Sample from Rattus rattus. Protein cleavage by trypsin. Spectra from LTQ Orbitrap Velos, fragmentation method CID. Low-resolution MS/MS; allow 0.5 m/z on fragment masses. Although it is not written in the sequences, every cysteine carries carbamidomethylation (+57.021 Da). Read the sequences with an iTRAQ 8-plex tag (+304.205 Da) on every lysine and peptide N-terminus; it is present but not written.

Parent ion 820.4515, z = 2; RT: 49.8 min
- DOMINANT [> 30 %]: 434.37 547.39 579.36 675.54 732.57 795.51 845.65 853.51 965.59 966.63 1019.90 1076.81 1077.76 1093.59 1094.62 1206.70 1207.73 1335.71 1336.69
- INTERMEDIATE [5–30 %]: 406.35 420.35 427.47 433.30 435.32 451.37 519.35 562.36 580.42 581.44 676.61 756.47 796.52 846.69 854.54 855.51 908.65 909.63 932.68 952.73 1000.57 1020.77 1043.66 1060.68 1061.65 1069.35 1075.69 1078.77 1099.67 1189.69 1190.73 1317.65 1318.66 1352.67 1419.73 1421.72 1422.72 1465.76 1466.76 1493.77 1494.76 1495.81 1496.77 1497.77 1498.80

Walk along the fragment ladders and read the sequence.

The precursor, m/z 820.4515 with charge state 2+, has neutral mass 1638.888 Da.

y ladder, read from the C-terminal end, beginning with water plus a proton (19.018):
y 451.37: +432.35 = maybe K(+304.21)
y 579.36: +127.99 = Q
y 795.51: +216.15 = possibly D + T, or E + S
y 908.65: +113.14 = L/I
y 965.59: +56.94 = G
y 1093.59: +128.00 = Q
y 1206.70: +113.11 = L/I
Going from the last y ion to the whole peptide (MH+): 433.20 = E with the terminal +304.21

b fragments, read from the N-terminus, starting with one proton (1.007):
b1 434.37: +433.36 = E with the terminal +304.21
b2 547.39: +113.02 = L/I
b3 675.54: +128.15 = Q
b4 732.57: +57.03 = G
b5 845.65: +113.08 = L/I
b6 932.68: +87.03 = S
b7 1061.65: +128.97 = E
b8 1189.69: +128.04 = Q
b9 1352.67: +162.98 = Y
b10 1465.76: +113.09 = L/I
Whole peptide (MH+, less water) minus the last b ion: 156.13 = R

Calculated mass 1638.888 Da; matched peptide EIQGISEQYLR. The ladders do not distinguish L from I.

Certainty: firm
Explained peaks: a1 = 406.35, y3-H2O = 433.30, b1 = 434.37, b1 13C = 435.32, y3 = 451.37, a2 = 519.35, b2 = 547.39, y4-NH3 = 562.36, y4 = 579.36, y4 13C = 580.42, b3 = 675.54, b3 13C = 676.61, b4 = 732.57, y6 = 795.51, y6 13C = 796.52, b5 = 845.65, b5 13C = 846.69, y7 = 908.65, y7 13C = 909.63, b6 = 932.68, y8 = 965.59, y8 13C = 966.63, b7-H2O = 1043.66, b7 = 1061.65, y9-H2O = 1075.69, y9 = 1093.59, y9 13C = 1094.62, b8 = 1189.69, b8 13C = 1190.73, y10 = 1206.70, y10 13C = 1207.73, b9-NH3 = 1335.71, b9-NH3 13C = 1336.69, b9 = 1352.67, b10 = 1465.76